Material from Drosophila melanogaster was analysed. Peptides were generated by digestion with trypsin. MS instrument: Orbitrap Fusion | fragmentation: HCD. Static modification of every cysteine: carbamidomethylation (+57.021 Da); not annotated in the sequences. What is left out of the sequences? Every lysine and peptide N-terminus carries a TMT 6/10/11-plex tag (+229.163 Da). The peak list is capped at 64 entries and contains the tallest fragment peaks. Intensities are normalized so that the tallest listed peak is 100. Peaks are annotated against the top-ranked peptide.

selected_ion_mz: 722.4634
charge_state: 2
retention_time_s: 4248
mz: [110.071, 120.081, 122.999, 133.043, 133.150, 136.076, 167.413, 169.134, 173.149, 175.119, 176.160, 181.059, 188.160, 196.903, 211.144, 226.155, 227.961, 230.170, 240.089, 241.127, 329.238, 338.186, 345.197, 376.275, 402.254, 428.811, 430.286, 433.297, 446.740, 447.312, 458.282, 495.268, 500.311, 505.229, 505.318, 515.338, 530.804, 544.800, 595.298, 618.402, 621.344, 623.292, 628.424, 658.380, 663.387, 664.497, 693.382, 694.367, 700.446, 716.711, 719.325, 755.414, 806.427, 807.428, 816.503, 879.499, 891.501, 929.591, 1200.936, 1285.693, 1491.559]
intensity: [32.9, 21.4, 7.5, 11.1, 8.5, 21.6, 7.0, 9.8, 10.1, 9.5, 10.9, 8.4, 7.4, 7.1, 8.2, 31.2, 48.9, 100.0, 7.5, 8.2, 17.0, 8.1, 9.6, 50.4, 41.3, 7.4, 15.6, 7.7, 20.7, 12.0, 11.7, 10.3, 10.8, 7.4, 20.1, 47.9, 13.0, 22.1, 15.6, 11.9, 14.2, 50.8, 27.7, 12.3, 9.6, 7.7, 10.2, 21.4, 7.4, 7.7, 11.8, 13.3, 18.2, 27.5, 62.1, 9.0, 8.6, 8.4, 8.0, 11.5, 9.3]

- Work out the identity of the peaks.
  whole tag (230.170); y1 (376.275); b2 (402.254); y2 (505.318); b3 (515.338); y3 (618.402); b4 (628.424); y5 (816.503); y6 (929.591)

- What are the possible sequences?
  - TALLPTLEK, probability 0.99

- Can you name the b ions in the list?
  b2, b3 and b4.

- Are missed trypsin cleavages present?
  Zero missed sites.